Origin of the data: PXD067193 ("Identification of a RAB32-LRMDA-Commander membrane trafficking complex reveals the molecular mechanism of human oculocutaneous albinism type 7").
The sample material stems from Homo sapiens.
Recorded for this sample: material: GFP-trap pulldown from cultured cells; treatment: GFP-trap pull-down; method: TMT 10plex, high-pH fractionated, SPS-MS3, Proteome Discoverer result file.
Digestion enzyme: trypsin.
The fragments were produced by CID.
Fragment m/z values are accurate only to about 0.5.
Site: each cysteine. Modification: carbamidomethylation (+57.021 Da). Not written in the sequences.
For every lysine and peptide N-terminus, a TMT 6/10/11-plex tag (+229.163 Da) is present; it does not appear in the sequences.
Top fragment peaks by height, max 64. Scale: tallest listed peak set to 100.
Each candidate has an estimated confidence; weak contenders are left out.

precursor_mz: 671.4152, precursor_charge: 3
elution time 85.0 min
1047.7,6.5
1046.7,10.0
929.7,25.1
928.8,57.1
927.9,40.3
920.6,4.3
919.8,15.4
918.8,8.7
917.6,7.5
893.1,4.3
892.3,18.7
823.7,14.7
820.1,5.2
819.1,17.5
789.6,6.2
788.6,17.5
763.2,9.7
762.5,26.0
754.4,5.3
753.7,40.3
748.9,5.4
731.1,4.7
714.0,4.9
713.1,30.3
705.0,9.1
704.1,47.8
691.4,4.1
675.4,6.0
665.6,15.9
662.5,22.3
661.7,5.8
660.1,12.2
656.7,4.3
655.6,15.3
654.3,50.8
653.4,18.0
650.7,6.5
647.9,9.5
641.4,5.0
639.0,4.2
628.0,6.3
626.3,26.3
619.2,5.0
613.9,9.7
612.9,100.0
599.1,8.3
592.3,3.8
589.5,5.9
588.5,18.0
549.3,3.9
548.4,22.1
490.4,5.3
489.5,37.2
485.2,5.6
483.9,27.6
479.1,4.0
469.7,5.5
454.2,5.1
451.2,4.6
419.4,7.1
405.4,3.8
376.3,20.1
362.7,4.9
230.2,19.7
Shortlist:
- HKLEEELSVLK (confident)
Theoretical neutral mass: 2011.2286 Da | Precursor mass error: -2.4 ppm | Matched intensity: 49% | From protein: Golgin subfamily A member 4 (GOLGA4, Q13439) | Protein positions: 701-711 | Neutral mass: 2011.224 Da | Order not fixed by the main ion series: K2-L3
What each peak is: 376.3 = y1 | 489.5 = y2 | 675.4 = y4 | 788.6 = y5 | 917.6 = y6 | 1046.7 = y7 | 823.7 = y10++ | 419.4 = b3++ | 483.9 = b4++ | 548.4 = b5++ | 612.9 = b6++ | 713.1 = b8++ | 762.5 = b9++ | 819.1 = b10++ | 704.1 = b8-H2O++ | 753.7 = b9-H2O++ | 588.5 = y3 or y8++ | 665.6 = prec-H2O+++ | 490.4 = y2 isotope | 789.6 = y5 isotope | 1047.7 = y7 isotope